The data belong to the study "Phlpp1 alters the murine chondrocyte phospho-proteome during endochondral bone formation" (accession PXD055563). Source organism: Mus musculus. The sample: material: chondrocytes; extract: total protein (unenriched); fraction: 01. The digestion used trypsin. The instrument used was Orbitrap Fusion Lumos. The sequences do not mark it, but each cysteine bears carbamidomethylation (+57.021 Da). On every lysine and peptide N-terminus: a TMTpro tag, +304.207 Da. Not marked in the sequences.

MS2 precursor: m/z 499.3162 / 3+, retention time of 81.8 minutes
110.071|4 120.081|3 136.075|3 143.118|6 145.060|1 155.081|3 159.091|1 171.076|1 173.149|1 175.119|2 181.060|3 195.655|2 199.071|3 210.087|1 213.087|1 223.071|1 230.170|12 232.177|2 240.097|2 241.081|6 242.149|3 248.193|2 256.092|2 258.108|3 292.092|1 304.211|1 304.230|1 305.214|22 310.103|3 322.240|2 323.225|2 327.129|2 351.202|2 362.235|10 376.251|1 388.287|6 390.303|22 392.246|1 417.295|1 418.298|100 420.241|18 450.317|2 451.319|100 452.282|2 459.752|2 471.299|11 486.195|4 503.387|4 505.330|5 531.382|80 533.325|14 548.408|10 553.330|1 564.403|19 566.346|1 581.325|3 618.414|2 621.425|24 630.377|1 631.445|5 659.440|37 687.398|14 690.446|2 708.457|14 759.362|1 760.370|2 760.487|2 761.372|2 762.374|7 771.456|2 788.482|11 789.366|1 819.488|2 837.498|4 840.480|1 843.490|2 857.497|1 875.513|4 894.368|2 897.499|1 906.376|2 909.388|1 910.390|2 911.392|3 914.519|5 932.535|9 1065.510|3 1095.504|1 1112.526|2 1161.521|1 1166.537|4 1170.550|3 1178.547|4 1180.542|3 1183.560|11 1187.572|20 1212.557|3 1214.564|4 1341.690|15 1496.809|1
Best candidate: ILQESGLK (low, 50%) / LIQESGLK (low, 50%)
The sequence fits with Ile and with Leu.
What each peak is (top candidate):
418.298  b1
451.319  y1
531.382  b2
659.440  b3
621.425  y3
390.303  a1
305.214  tag ion
564.403  y2
708.457  y4
788.482  b4
932.535  b6
631.445  a3
914.519  b6-18
503.387  a2
875.513  b5
837.498  y5
242.149  int. LQ
258.108  int. QE
760.487  a4
819.488  y5-18
240.097  int. QE-18
771.456  b4-17
690.446  y4-18
857.497  b5-18
145.060  int. SG